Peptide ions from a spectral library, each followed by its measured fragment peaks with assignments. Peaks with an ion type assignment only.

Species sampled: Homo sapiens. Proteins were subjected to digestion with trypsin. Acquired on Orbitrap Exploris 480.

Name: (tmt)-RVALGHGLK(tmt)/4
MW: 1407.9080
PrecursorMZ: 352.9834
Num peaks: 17
193.639 7 b1^2
230.170 38 whole tag
278.692 5 b3^2
376.275 61 y1
468.313 7 b2-NH3
489.359 10 y2
539.350 14 b3-NH3
546.381 20 y3
641.465 25 a4
652.432 3 b4-NH3
669.457 3 b4
698.484 32 a5
709.453 3 b5-NH3
726.484 87 b5
835.546 100 a6
863.541 18 b6
920.561 9 b7
Estimated confidence: 99%